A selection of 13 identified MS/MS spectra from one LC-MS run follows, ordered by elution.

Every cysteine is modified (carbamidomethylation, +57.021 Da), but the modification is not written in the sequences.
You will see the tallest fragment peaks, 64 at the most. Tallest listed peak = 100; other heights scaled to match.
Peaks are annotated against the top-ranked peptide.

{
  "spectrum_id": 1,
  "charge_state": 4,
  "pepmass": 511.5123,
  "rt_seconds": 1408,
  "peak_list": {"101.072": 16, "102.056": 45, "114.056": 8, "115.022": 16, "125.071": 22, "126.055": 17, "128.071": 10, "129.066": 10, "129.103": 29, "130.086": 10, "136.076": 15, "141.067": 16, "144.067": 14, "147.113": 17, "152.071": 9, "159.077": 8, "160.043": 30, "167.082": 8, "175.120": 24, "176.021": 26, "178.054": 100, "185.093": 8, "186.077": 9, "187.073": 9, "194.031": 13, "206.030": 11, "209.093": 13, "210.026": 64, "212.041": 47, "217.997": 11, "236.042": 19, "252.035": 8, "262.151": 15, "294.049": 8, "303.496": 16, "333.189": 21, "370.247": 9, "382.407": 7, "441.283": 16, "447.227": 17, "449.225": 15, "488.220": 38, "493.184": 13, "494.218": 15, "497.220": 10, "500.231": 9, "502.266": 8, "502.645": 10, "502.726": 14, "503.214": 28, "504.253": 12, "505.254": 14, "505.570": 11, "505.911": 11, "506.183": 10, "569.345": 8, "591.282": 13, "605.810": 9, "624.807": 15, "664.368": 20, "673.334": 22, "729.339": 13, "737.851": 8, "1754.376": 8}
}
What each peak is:
Q immonium: 101.072
E immonium: 102.056
y_1: 175.120
y_2: 262.151
y_3: 333.189
b_3: 370.247
b_4: 441.283
y_4: 447.227
y_5: 504.253
b_5: 569.345
y_6: 591.282
b_11^2: 605.810
y_14-NH3^2: 729.339
y_14^2: 737.851
Candidates, best first:
1) KQLAQSSQTHTIESGNASR - 0.90
From protein: PspA/IM30 family protein (KB449_21300, A0ABT6TL28)

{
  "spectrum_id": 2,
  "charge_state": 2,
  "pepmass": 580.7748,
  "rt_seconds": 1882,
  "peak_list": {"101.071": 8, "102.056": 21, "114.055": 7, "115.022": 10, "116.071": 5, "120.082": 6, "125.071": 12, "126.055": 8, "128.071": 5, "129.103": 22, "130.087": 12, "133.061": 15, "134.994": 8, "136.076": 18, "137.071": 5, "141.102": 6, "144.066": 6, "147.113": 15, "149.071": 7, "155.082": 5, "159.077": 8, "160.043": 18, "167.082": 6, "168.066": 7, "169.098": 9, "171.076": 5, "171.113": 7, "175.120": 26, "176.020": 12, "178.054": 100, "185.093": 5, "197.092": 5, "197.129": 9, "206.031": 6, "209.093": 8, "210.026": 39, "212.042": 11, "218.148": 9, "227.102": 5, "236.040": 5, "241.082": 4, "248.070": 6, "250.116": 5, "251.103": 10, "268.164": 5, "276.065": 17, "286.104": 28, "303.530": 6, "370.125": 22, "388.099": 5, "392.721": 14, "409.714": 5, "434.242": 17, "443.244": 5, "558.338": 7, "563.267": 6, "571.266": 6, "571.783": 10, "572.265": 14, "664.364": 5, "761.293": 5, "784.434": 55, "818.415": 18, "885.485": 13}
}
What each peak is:
Q immonium: 101.071
E immonium: 102.056
y_1: 175.120
a_2: 248.070
b_2: 276.065
y_7^2: 392.721
y_8-H2O^2: 434.242
y_8^2: 443.244
y_5: 558.338
prec-NH3^2: 572.265
y_7: 784.434
y_8: 885.485
Candidates, best first:
1) DCTPEQAAIR - 0.90
From protein: Bifunctional protein GlmU (glmU, A0ABT6TUH7)

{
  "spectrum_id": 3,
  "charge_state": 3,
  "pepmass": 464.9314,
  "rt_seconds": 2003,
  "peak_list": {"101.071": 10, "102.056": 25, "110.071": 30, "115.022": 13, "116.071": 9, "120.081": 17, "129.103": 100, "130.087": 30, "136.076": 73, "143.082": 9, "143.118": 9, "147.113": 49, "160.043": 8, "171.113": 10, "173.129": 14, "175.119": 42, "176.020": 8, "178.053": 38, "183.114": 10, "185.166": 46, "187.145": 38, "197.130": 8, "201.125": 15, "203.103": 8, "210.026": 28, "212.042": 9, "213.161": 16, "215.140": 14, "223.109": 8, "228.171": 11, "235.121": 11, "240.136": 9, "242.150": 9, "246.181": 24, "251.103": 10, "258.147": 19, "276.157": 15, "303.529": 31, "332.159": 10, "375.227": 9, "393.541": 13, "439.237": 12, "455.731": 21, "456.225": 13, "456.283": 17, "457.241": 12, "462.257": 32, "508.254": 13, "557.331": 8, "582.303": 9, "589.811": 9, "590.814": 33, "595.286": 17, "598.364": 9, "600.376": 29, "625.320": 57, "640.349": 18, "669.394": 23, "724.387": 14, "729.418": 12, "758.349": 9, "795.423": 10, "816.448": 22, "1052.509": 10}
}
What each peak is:
Q immonium: 101.071
E immonium: 102.056
y_1-H2O: 129.103
y_1-NH3: 130.087
Y immonium: 136.076
y_1: 147.113
a_2: 185.166
b_2: 213.161
y_2-H2O: 258.147
y_2: 276.157
y_3: 375.227
internal KEQA: 457.241
y_4: 462.257
y_10-NH3^2: 582.303
y_10^2: 590.814
b_5: 598.364
y_5: 625.320
y_11^2: 640.349
b_6: 669.394
y_6: 724.387
y_7: 795.423
Candidates, best first:
1) LVKEQAVYSVEK - 0.99
From protein: Stalk domain-containing protein (KB449_14830, A0ABT6THQ3)

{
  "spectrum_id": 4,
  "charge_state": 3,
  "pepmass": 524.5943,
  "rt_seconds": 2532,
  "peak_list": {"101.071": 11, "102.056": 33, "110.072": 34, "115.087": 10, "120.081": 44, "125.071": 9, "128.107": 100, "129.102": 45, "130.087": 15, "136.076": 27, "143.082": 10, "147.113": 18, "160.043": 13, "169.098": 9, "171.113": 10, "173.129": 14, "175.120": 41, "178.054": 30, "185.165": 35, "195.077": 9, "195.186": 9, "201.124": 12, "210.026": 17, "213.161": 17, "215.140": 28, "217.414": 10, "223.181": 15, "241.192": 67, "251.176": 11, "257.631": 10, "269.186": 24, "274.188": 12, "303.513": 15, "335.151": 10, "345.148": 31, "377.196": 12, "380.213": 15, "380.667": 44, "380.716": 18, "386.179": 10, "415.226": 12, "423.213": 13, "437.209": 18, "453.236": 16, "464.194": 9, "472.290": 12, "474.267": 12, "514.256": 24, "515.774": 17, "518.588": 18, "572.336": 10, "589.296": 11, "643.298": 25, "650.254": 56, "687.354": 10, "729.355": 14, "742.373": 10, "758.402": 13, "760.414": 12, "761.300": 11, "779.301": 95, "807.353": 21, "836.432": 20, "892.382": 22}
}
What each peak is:
E immonium: 102.056
H immonium: 110.072
y_1: 175.120
y_4^2: 257.631
y_3: 377.196
b_3: 386.179
y_4: 514.256
prec-H2O^3: 518.588
y_5: 643.298
b_6: 729.355
y_6: 742.373
Candidates, best first:
1) RNDLTETVEHMAR - 0.90

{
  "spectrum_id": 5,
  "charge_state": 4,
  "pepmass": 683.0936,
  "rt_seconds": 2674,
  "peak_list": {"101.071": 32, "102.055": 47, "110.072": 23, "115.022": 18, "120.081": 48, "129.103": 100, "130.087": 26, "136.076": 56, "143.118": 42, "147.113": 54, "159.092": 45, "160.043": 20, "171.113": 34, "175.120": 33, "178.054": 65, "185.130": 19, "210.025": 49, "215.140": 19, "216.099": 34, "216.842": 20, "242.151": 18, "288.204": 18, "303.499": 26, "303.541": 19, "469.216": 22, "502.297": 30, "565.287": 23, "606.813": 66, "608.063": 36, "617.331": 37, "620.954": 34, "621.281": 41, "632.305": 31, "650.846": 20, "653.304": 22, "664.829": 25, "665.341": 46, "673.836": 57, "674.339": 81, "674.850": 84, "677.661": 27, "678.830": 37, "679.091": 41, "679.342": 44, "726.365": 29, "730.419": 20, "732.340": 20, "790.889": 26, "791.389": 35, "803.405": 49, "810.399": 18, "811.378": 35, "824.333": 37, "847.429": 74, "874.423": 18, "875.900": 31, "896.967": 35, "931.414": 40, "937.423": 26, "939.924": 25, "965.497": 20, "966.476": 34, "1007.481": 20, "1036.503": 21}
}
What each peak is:
Q immonium: 101.071
E immonium: 102.055
H immonium: 110.072
y_1-H2O: 129.103
y_1-NH3: 130.087
Y immonium: 136.076
y_1: 147.113
W immonium: 159.092
b_7^2: 469.216
y_5: 502.297
y_14^3: 565.287
y_6: 617.331
y_11-H2O^2: 653.304
prec-NH3^4: 678.830
y_12^2: 726.365
y_13^2: 790.889
y_13^2+i: 791.389
y_7: 803.405
b_6: 824.333
y_14^2: 847.429
y_15^2: 896.967
b_7: 937.423
y_8: 966.476
b_8: 1036.503
Candidates, best first:
1) WDHEQQLVLEKNDKYWDAANVK - 0.90
From protein: Peptide ABC transporter substrate-binding protein (KB449_21935, A0ABT6TL90)

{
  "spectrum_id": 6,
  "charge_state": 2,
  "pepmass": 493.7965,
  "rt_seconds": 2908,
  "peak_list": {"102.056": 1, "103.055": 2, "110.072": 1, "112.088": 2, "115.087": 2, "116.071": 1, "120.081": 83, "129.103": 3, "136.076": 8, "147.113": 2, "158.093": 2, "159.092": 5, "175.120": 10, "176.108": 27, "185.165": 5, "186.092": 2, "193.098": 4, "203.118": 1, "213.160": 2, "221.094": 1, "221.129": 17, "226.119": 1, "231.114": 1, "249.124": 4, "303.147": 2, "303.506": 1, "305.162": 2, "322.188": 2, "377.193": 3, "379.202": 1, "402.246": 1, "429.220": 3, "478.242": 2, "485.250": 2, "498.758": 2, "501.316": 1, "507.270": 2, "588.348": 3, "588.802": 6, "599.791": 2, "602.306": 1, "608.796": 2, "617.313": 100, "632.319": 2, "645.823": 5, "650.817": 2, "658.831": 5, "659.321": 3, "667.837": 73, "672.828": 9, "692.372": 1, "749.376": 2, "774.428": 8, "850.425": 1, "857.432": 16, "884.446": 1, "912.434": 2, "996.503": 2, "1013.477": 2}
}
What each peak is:
R-NH3 immonium: 112.088
y_1-NH3: 158.093
W immonium: 159.092
y_1: 175.120
a_2: 185.165
b_2: 213.160
y_6-NH3^2: 379.202
y_3: 402.246
y_4: 501.316
y_5: 588.348
y_6: 774.428
Candidates, best first:
1) LVWSVVQR - 0.90

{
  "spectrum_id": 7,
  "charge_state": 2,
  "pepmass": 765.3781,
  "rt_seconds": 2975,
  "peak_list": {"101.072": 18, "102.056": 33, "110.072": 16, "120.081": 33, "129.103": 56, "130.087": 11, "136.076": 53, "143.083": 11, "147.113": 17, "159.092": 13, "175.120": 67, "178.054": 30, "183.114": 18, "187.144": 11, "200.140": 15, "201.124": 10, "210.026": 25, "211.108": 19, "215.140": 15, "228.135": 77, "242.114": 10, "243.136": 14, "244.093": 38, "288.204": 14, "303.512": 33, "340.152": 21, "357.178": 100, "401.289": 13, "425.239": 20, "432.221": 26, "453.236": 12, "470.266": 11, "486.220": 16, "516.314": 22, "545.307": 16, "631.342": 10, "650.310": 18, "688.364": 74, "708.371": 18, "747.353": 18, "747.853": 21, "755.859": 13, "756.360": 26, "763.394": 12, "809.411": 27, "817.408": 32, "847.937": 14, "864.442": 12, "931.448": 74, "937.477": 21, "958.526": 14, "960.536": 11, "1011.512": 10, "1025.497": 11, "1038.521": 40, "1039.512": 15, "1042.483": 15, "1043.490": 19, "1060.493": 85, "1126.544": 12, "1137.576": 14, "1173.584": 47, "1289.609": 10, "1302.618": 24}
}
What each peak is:
E immonium: 102.056
y_1: 175.120
a_2: 200.140
b_2-NH3: 211.108
internal EL-CO: 215.140
b_2: 228.135
internal EL: 243.136
internal NE: 244.093
y_2: 288.204
b_3-NH3: 340.152
b_3: 357.178
y_3: 401.289
b_4-NH3: 453.236
b_4: 470.266
internal NELE: 486.220
y_4: 516.314
y_5: 631.342
y_6: 688.364
y_7: 817.408
y_8: 931.448
y_9-H2O: 1042.483
y_9-H2O+i: 1043.490
y_9: 1060.493
y_10: 1173.584
y_11: 1302.618
Candidates, best first:
1) LNELENEGDDLLR - 0.99
From protein: DUF47 family protein (KB449_24400, A0ABT6TQB3)

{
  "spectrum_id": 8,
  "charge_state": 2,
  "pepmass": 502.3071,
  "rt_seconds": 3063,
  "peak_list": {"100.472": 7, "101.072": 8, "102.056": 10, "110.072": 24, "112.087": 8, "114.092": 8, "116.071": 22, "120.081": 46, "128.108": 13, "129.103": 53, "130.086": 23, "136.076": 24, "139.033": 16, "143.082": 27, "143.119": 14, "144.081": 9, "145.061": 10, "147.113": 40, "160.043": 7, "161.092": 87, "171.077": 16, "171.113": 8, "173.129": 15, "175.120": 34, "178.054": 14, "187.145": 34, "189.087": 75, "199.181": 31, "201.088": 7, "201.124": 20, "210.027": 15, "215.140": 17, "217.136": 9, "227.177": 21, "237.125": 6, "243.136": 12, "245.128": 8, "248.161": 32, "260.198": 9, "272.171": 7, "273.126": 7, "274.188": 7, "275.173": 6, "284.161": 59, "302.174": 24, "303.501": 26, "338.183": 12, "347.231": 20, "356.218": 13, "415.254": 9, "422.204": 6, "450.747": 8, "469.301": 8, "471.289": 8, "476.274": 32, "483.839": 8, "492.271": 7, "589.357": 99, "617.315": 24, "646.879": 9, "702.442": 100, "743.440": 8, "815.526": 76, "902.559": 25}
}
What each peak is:
E immonium: 102.056
y_1-H2O: 129.103
y_1-NH3: 130.086
y_1: 147.113
a_2: 161.092
b_2-H2O: 171.077
internal SL-CO: 173.129
b_2: 189.087
internal LL-CO: 199.181
internal SL: 201.124
internal LE-CO: 215.140
internal LL: 227.177
internal LE: 243.136
y_2: 248.161
b_3-H2O: 284.161
b_3: 302.174
y_3: 347.231
internal LLE: 356.218
b_4: 415.254
internal LLLE: 469.301
y_4: 476.274
y_5: 589.357
y_6: 702.442
y_7: 815.526
y_8: 902.559
Candidates, best first:
1) TSLLLEVTK - 0.99
From protein: Phosphopantetheine adenylyltransferase (coaD, A0ABT6TJ42)

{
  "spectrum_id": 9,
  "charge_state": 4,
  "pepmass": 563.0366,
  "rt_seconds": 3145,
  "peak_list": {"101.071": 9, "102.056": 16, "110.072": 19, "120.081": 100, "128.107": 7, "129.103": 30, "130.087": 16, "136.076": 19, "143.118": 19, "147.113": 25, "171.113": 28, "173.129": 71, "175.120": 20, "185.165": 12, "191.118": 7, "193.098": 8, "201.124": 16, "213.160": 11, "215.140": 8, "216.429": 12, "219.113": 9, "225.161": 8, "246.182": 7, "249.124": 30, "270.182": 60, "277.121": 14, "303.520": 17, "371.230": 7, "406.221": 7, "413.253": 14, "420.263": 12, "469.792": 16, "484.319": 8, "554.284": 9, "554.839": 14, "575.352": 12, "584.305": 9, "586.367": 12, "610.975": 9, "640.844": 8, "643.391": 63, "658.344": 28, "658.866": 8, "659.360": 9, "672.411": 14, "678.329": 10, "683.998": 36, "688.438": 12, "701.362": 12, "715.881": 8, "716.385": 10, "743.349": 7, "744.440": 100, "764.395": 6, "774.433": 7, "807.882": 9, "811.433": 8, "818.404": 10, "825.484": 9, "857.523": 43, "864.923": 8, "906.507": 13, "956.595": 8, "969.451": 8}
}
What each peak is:
E immonium: 102.056
H immonium: 110.072
F immonium: 120.081
y_1-H2O: 129.103
y_1-NH3: 130.087
Y immonium: 136.076
y_1: 147.113
y_2: 246.182
a_2: 249.124
b_2: 277.121
y_7^2: 406.221
y_11^2: 584.305
y_12^2: 640.844
y_17^3: 658.344
y_18^3: 701.362
b_5: 743.349
y_7: 811.433
y_8-H2O: 906.507
b_7: 969.451
Candidates, best first:
1) FEYRFPELGEGLHEGEIVK - 0.90
From protein: Dihydrolipoamide acetyltransferase component of pyruvate dehydrogenase complex (KB449_11990, A0ABT6TGI3)
Looks chimeric with: GIVLTGGGALLR, charge 2, m/z 563.85; its peaks: b_2 171.113, y_1 175.120, b_3 270.182, b_5 484.319, y_6 586.367, y_7 643.391, y_8 744.440, y_9 857.523, y_10 956.595

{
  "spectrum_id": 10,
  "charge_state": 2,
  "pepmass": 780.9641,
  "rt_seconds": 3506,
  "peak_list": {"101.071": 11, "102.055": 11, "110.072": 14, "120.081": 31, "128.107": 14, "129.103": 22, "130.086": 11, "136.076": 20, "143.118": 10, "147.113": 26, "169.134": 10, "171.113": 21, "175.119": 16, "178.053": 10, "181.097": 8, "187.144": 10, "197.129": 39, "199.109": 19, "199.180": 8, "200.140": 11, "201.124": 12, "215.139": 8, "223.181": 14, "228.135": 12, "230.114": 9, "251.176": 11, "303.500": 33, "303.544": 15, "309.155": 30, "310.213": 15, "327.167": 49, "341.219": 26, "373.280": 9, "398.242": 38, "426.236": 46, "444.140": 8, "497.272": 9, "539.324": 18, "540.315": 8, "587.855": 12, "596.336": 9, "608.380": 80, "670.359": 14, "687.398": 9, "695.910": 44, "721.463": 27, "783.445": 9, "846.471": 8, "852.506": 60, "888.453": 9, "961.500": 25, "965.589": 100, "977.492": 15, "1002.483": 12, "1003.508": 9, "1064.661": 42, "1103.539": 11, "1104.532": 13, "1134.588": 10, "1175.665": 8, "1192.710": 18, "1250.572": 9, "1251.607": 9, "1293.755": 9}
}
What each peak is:
Q immonium: 101.071
y_1-H2O: 129.103
y_1-NH3: 130.086
a_2: 143.118
y_1: 147.113
b_2: 171.113
internal PT-H2O: 181.097
internal PT: 199.109
internal QV-CO: 200.140
internal QV: 228.135
internal TQ: 230.114
internal PTQ-H2O: 309.155
internal PTQ: 327.167
y_3: 341.219
y_4: 398.242
internal PTQV: 426.236
b_5: 497.272
internal PTQVI: 539.324
b_6: 596.336
y_6: 608.380
internal PTQVIM: 670.359
y_13-NH3^2: 687.398
y_13^2: 695.910
y_7: 721.463
y_8: 852.506
y_9: 965.589
y_10: 1064.661
y_11: 1192.710
y_12: 1293.755
Candidates, best first:
1) VAPTQVIMIPIGPPK - 0.99
From protein: Proline--tRNA ligase (proS, A0ABT6TK04)

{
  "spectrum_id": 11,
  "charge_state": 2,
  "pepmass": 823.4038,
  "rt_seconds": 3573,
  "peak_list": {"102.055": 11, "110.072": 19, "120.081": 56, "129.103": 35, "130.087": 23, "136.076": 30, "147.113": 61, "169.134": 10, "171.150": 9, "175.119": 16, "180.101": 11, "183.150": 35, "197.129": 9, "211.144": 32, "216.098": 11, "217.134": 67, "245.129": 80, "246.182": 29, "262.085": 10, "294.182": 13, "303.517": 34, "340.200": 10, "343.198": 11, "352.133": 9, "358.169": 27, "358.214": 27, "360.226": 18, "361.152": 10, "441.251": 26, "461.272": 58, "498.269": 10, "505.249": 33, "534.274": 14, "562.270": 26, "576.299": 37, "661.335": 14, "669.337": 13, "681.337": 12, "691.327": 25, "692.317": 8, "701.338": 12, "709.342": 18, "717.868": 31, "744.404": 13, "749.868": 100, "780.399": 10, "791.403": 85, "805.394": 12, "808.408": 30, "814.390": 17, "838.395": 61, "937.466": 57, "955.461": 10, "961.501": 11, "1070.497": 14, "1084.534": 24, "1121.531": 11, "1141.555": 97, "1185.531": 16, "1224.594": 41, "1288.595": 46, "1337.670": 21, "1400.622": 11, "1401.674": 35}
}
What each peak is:
F immonium: 120.081
y_1-H2O: 129.103
y_1-NH3: 130.087
y_1: 147.113
internal PL-CO: 183.150
internal PL: 211.144
internal TN: 216.098
a_2: 217.134
b_2: 245.129
y_2: 246.182
b_3-H2O: 340.200
y_3-NH3: 343.198
internal M(ox)GF: 352.133
b_3: 358.214
y_3: 360.226
b_4-CH4SO: 441.251
y_4: 461.272
b_5-CH4SO: 498.269
b_4: 505.249
a_5: 534.274
b_5: 562.270
y_5: 576.299
internal PLM(ox)GFV: 661.335
y_6: 691.327
y_12^2: 701.338
b_6: 709.342
y_13-CH4SO^2: 717.868
b_7-CH4SO: 744.404
y_13^2: 749.868
prec-CH4SO^2: 791.403
b_7: 808.408
prec-H2O^2: 814.390
y_7: 838.395
y_8: 937.466
b_9: 1070.497
y_9: 1084.534
b_10-CH4SO: 1121.531
y_10: 1141.555
b_10: 1185.531
y_11-CH4SO: 1224.594
y_11: 1288.595
y_12-CH4SO: 1337.670
b_12: 1400.622
y_12: 1401.674
Candidates, best first:
1) FPLM(ox)GFVFDDTNVK - 0.99
From protein: Putative aldouronate transport system substrate-binding protein (DFP98_115177, A0A3D9JN80)

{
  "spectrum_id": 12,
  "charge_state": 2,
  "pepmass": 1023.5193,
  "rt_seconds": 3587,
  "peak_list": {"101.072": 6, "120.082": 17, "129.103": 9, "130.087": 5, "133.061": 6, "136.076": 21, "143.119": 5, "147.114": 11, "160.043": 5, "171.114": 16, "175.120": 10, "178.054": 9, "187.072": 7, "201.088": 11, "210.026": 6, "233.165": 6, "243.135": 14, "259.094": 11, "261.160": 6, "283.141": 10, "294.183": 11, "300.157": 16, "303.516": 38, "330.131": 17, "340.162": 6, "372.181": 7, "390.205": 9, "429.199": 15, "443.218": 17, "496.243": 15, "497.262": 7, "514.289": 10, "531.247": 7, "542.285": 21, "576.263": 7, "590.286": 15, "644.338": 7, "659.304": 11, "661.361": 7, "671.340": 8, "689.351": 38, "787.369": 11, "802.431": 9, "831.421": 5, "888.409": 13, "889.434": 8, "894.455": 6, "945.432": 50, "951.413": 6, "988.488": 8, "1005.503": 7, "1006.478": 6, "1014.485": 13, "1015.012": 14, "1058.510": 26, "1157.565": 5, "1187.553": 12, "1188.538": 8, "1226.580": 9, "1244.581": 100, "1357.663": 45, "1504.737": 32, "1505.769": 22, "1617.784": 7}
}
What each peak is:
F immonium: 120.082
y_1-H2O: 129.103
y_1-NH3: 130.087
Y immonium: 136.076
a_2: 143.119
y_1: 147.114
b_2: 171.114
internal GE: 187.072
internal AE: 201.088
internal LF-CO: 233.165
internal EL: 243.135
internal EE: 259.094
internal LF: 261.160
y_2: 294.183
b_3: 300.157
internal AEE: 330.131
internal ELF: 390.205
b_4: 429.199
internal AEEL: 443.218
y_4: 496.243
a_5: 514.289
b_5: 542.285
y_5: 659.304
a_6: 661.361
b_6-H2O: 671.340
b_6: 689.351
y_7: 787.369
b_7: 802.431
y_8: 888.409
y_9: 945.432
b_9: 988.488
prec-H2O^2: 1014.485
prec-NH3^2: 1015.012
y_10: 1058.510
y_11: 1187.553
y_12-H2O: 1226.580
y_12: 1244.581
y_13: 1357.663
y_14: 1504.737
y_15: 1617.784
Candidates, best first:
1) VAEELFIGEIGTGAYSDFK - 0.90
From protein: ATP-dependent zinc metalloprotease FtsH (ftsH, A0ABT6TR96)

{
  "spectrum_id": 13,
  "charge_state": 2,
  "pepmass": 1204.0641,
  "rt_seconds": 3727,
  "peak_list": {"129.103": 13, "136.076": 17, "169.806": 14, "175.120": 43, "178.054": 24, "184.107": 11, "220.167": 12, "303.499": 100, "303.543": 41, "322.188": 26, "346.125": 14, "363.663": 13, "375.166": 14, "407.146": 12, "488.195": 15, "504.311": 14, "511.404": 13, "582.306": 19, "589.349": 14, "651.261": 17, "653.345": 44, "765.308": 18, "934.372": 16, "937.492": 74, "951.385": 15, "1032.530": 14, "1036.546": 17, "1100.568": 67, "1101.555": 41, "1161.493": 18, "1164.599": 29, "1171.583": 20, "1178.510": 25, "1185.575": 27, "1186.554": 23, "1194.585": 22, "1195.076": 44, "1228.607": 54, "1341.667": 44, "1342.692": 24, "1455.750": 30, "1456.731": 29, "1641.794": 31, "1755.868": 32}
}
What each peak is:
Y immonium: 136.076
y_1: 175.120
y_2: 322.188
internal SEE: 346.125
b_5: 488.195
y_4: 582.306
y_5-CH4SO: 589.349
b_6: 651.261
y_5: 653.345
b_8-H2O: 934.372
y_8: 937.492
y_9: 1100.568
b_10-H2O: 1161.493
y_10: 1228.607
y_12: 1455.750
y_13: 1641.794
Candidates, best first:
1) AASEEYDWNLQYGNIAM(ox)IFR - 0.99
From protein: 6-phosphogluconate dehydrogenase, decarboxylating (gndA, A0ABT6TKZ3)

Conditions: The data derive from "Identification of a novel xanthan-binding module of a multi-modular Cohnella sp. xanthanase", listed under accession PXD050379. Derived from Cohnella sp. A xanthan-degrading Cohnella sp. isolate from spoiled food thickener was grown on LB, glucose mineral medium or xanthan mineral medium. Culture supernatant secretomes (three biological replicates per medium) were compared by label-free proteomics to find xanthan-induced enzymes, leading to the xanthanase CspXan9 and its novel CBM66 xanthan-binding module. Experimental condition: strain: 56 VKM B-36720; genome: JAZDQE000000000; material: culture supernatant (secretome); extract: in-gel tryptic digest. Proteins were digested with trypsin. Spectra were acquired by HCD fragmentation; the instrument was Q Exactive HF.